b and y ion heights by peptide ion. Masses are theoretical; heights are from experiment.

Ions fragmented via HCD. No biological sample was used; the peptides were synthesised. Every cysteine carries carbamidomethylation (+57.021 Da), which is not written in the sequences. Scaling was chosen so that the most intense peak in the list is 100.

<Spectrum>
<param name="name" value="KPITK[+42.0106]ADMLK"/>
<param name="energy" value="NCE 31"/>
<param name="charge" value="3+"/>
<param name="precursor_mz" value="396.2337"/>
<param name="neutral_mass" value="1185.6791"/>
<peaks>
<pt mz="147.113" height="100" ion="y1"/>
<pt mz="226.155" height="35" ion="b2"/>
<pt mz="260.197" height="74" ion="y2"/>
<pt mz="305.700" height="3" ion="b5²⁺"/>
<pt mz="339.239" height="51" ion="b3"/>
<pt mz="374.207" height="4" ion="y6²⁺"/>
<pt mz="391.237" height="47" ion="y3"/>
<pt mz="440.287" height="51" ion="b4"/>
<pt mz="506.264" height="71" ion="y4"/>
<pt mz="577.301" height="90" ion="y5"/>
<pt mz="610.392" height="31" ion="b5"/>
<pt mz="681.429" height="4" ion="b6"/>
<pt mz="747.407" height="13" ion="y6"/>
<pt mz="796.456" height="13" ion="b7"/>
<pt mz="848.455" height="4" ion="y7"/>
</peaks>
</Spectrum>

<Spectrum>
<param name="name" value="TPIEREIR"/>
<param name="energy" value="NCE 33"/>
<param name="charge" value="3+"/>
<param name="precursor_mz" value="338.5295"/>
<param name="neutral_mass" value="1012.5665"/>
<peaks>
<pt mz="175.119" height="27" ion="y1"/>
<pt mz="199.108" height="1" ion="b2"/>
<pt mz="287.177" height="15" ion="y4²⁺"/>
<pt mz="288.203" height="35" ion="y2"/>
<pt mz="351.698" height="28" ion="y5²⁺"/>
<pt mz="408.240" height="100" ion="y6²⁺"/>
<pt mz="441.234" height="4" ion="b4"/>
<pt mz="456.767" height="46" ion="y7²⁺"/>
<pt mz="597.336" height="8" ion="b5"/>
<pt mz="702.389" height="2" ion="y5"/>
</peaks>
</Spectrum>

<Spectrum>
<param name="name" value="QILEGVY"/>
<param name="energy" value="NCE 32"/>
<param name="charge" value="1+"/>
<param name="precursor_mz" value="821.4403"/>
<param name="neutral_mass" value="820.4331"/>
<peaks>
<pt mz="182.081" height="31" ion="y1"/>
<pt mz="242.150" height="100" ion="b2"/>
<pt mz="355.234" height="50" ion="b3"/>
<pt mz="484.277" height="10" ion="b4"/>
<pt mz="541.298" height="22" ion="b5"/>
<pt mz="580.298" height="12" ion="y5"/>
<pt mz="640.366" height="15" ion="b6"/>
</peaks>
</Spectrum>

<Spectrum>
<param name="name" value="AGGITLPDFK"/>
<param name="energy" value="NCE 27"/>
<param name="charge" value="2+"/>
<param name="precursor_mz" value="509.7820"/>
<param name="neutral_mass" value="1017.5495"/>
<peaks>
<pt mz="129.066" height="6" ion="b2"/>
<pt mz="147.113" height="2" ion="y1"/>
<pt mz="186.087" height="10" ion="b3"/>
<pt mz="294.181" height="15" ion="y2"/>
<pt mz="299.171" height="11" ion="b4"/>
<pt mz="400.219" height="5" ion="b5"/>
<pt mz="409.208" height="2" ion="y3"/>
<pt mz="417.242" height="2" ion="y7²⁺"/>
<pt mz="506.261" height="50" ion="y4"/>
<pt mz="513.303" height="3" ion="b6"/>
<pt mz="619.345" height="19" ion="y5"/>
<pt mz="720.393" height="100" ion="y6"/>
<pt mz="833.477" height="4" ion="y7"/>
<pt mz="890.498" height="11" ion="y8"/>
<pt mz="947.520" height="8" ion="y9"/>
</peaks>
</Spectrum>

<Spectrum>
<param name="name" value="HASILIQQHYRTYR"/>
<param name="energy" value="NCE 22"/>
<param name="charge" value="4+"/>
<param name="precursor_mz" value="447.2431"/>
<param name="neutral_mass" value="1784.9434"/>
<peaks>
<pt mz="175.119" height="2" ion="y1"/>
<pt mz="209.103" height="6" ion="b2"/>
<pt mz="261.655" height="3" ion="b5²⁺"/>
<pt mz="296.135" height="2" ion="b3"/>
<pt mz="318.197" height="4" ion="b6²⁺"/>
<pt mz="379.701" height="3" ion="y5²⁺"/>
<pt mz="384.528" height="5" ion="y8³⁺"/>
<pt mz="409.219" height="29" ion="b4"/>
<pt mz="422.223" height="13" ion="y9³⁺"/>
<pt mz="448.230" height="9" ion="y6²⁺"/>
<pt mz="459.918" height="6" ion="y10³⁺"/>
<pt mz="512.260" height="36" ion="y7²⁺"/>
<pt mz="522.303" height="63" ion="b5"/>
<pt mz="526.623" height="4" ion="y12³⁺"/>
<pt mz="550.302" height="4" ion="y13³⁺"/>
<pt mz="576.289" height="100" ion="y8²⁺"/>
<pt mz="596.317" height="1" ion="b10²⁺"/>
<pt mz="632.831" height="44" ion="y9²⁺"/>
<pt mz="635.388" height="7" ion="b6"/>
<pt mz="689.373" height="7" ion="y10²⁺"/>
</peaks>
</Spectrum>

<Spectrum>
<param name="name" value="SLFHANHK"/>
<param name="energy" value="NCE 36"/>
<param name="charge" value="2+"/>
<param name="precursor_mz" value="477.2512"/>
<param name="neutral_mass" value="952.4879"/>
<peaks>
<pt mz="147.113" height="100" ion="y1"/>
<pt mz="201.123" height="87" ion="b2"/>
<pt mz="284.172" height="42" ion="y2"/>
<pt mz="303.659" height="65" ion="y5²⁺"/>
<pt mz="377.193" height="17" ion="y6²⁺"/>
<pt mz="398.215" height="23" ion="y3"/>
<pt mz="469.252" height="61" ion="y4"/>
<pt mz="556.288" height="17" ion="b5"/>
<pt mz="606.311" height="50" ion="y5"/>
<pt mz="753.379" height="37" ion="y6"/>
<pt mz="807.390" height="16" ion="b7"/>
</peaks>
</Spectrum>

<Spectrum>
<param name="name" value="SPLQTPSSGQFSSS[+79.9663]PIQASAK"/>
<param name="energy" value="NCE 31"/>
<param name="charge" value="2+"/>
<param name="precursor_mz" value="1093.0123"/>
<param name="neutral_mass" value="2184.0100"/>
<peaks>
<pt mz="147.113" height="11" ion="y1"/>
<pt mz="185.092" height="29" ion="b2"/>
<pt mz="218.150" height="14" ion="y2"/>
<pt mz="298.176" height="38" ion="b3"/>
<pt mz="305.182" height="34" ion="y3"/>
<pt mz="376.219" height="49" ion="y4"/>
<pt mz="426.235" height="82" ion="b4"/>
<pt mz="504.278" height="37" ion="y5"/>
<pt mz="527.282" height="88" ion="b5"/>
<pt mz="711.367" height="6" ion="b7"/>
<pt mz="714.414" height="100" ion="y7"/>
<pt mz="798.399" height="5" ion="b8"/>
<pt mz="829.875" height="32" ion="y16²⁺"/>
<pt mz="880.399" height="12" ion="y17²⁺"/>
<pt mz="881.413" height="7" ion="y8"/>
<pt mz="968.445" height="12" ion="y9"/>
<pt mz="983.479" height="9" ion="b10"/>
<pt mz="1055.477" height="27" ion="y10"/>
<pt mz="1130.548" height="8" ion="b11"/>
<pt mz="1202.545" height="20" ion="y11"/>
<pt mz="1387.625" height="14" ion="y13"/>
<pt mz="1474.657" height="7" ion="y14"/>
<pt mz="1658.742" height="33" ion="y16"/>
</peaks>
</Spectrum>

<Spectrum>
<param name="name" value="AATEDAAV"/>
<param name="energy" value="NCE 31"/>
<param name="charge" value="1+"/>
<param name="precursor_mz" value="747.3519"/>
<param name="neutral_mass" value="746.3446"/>
<peaks>
<pt mz="244.129" height="15" ion="b3"/>
<pt mz="373.172" height="16" ion="b4"/>
<pt mz="375.187" height="7" ion="y4"/>
<pt mz="488.199" height="68" ion="b5"/>
<pt mz="504.230" height="11" ion="y5"/>
<pt mz="559.236" height="97" ion="b6"/>
<pt mz="630.273" height="100" ion="b7"/>
</peaks>
</Spectrum>

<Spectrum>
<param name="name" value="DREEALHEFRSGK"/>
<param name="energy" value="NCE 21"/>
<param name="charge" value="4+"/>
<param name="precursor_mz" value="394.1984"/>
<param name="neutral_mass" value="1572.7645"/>
<peaks>
<pt mz="147.113" height="1" ion="y1"/>
<pt mz="265.614" height="3" ion="b4²⁺"/>
<pt mz="272.135" height="1" ion="b2"/>
<pt mz="287.484" height="34" ion="y7³⁺"/>
<pt mz="297.672" height="36" ion="y5²⁺"/>
<pt mz="301.132" height="3" ion="b5²⁺"/>
<pt mz="325.179" height="11" ion="y8³⁺"/>
<pt mz="348.858" height="18" ion="y9³⁺"/>
<pt mz="357.674" height="3" ion="b6²⁺"/>
<pt mz="362.193" height="18" ion="y6²⁺"/>
<pt mz="391.872" height="4" ion="y10³⁺"/>
<pt mz="401.178" height="8" ion="b3"/>
<pt mz="426.204" height="15" ion="b7²⁺"/>
<pt mz="428.542" height="1" ion="b10³⁺"/>
<pt mz="430.722" height="100" ion="y7²⁺"/>
<pt mz="447.267" height="1" ion="y4"/>
<pt mz="457.553" height="1" ion="b11³⁺"/>
<pt mz="476.560" height="8" ion="b12³⁺"/>
<pt mz="487.264" height="22" ion="y8²⁺"/>
<pt mz="490.725" height="27" ion="b8²⁺"/>
<pt mz="522.783" height="9" ion="y9²⁺"/>
<pt mz="530.221" height="25" ion="b4"/>
<pt mz="594.336" height="4" ion="y5"/>
<pt mz="601.258" height="50" ion="b5"/>
<pt mz="714.342" height="19" ion="b6"/>
<pt mz="723.378" height="6" ion="y6"/>
</peaks>
</Spectrum>

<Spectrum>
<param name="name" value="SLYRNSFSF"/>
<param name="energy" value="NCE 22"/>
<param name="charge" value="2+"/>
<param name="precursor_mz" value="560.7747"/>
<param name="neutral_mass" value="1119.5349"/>
<peaks>
<pt mz="166.086" height="55" ion="y1"/>
<pt mz="201.123" height="19" ion="b2"/>
<pt mz="253.118" height="85" ion="y2"/>
<pt mz="361.185" height="3" ion="b6²⁺"/>
<pt mz="364.187" height="2" ion="b3"/>
<pt mz="400.187" height="4" ion="y3"/>
<pt mz="434.719" height="5" ion="b7²⁺"/>
<pt mz="460.717" height="8" ion="y7²⁺"/>
<pt mz="478.235" height="26" ion="b8²⁺"/>
<pt mz="517.259" height="3" ion="y8²⁺"/>
<pt mz="520.288" height="5" ion="b4"/>
<pt mz="601.262" height="2" ion="y5"/>
<pt mz="634.331" height="4" ion="b5"/>
<pt mz="721.363" height="15" ion="b6"/>
<pt mz="757.363" height="8" ion="y6"/>
<pt mz="868.431" height="100" ion="b7"/>
<pt mz="920.426" height="50" ion="y7"/>
<pt mz="955.463" height="61" ion="b8"/>
</peaks>
</Spectrum>

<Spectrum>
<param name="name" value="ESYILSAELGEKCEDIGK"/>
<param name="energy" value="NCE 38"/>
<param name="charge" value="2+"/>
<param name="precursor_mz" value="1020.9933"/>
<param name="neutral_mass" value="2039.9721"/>
<peaks>
<pt mz="147.113" height="14" ion="y1"/>
<pt mz="204.134" height="63" ion="y2"/>
<pt mz="217.082" height="44" ion="b2"/>
<pt mz="317.218" height="32" ion="y3"/>
<pt mz="380.145" height="100" ion="b3"/>
<pt mz="432.245" height="11" ion="y4"/>
<pt mz="493.229" height="25" ion="b4"/>
<pt mz="561.288" height="15" ion="y5"/>
<pt mz="718.340" height="4" ion="y13²⁺"/>
<pt mz="721.319" height="41" ion="y6"/>
<pt mz="849.413" height="32" ion="y7"/>
<pt mz="978.456" height="6" ion="y8"/>
<pt mz="1035.478" height="49" ion="y9"/>
<pt mz="1148.562" height="18" ion="y10"/>
<pt mz="1277.604" height="14" ion="y11"/>
<pt mz="1348.641" height="14" ion="y12"/>
<pt mz="1435.673" height="18" ion="y13"/>
<pt mz="1548.757" height="6" ion="y14"/>
</peaks>
</Spectrum>